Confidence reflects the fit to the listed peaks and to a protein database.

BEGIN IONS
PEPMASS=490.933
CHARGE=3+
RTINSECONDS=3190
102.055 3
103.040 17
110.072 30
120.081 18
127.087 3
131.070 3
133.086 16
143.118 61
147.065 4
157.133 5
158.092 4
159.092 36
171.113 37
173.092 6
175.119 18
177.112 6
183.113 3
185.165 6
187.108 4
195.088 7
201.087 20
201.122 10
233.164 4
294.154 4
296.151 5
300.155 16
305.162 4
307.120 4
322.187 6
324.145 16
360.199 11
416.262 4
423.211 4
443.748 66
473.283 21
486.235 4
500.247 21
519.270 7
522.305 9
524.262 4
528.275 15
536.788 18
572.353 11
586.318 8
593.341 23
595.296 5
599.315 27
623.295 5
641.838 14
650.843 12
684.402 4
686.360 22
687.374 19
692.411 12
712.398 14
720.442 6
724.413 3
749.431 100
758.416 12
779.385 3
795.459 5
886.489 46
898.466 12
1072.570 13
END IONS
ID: VAEVWHGVASLFR, probability 0.99
Theoretical neutral mass: 1469.7779 Da
Intensity explained: 72%
Backbone bonds with an ion: 11 of 12
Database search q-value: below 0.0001
From protein: assimilatory sulfite reductase (ferredoxin) (FRAAL1017, Q0RRY3)
Residues: 275-287
Organism: Frankia alni
Neutral mass: 1469.777 Da
Residues the ladder does not order: S10-L11
Interpreted peaks: y7 749.431 | y8++ 443.748 | a2 143.118 | y8 886.489 | b2 171.113 | imm W 159.092 | imm H 110.072 | y5 593.341 | y12++ 686.360 | internal-AE 201.087 | y9++ 536.788 | y1 175.119 | imm F 120.081 | b3 300.155 | internal-WH 324.145 | y9-NH3++ 528.275 | y11-H2O++ 641.838 | y9 1072.570 | y6 692.411 | y11++ 650.843 | internal-SL 201.122 | y4 522.305 | y10++ 586.318 | internal-HG 195.088 | internal-AE-CO 173.092 | y2 322.187 | internal-WH-CO 296.151 | internal-VWH 423.211 | internal-HGV 294.154 | y2-NH3 305.162 | internal-AEVW 486.235 | y1-NH3 158.092 | internal-SL-H2O 183.113 | imm E 102.055 | b7 779.385
Likely interfering peptide: RIDDVLADVIQRG (3+), giving y3 360.199 | y4 473.283 | b4 500.247 | y5 572.353 | b5 599.315 | y6 687.374 | b6 712.398 | y7 758.416 | b8 898.466

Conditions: The sample originates from Frankia alni ACN14a. The proteins had been digested by trypsin. Acquisition was done on Q Exactive.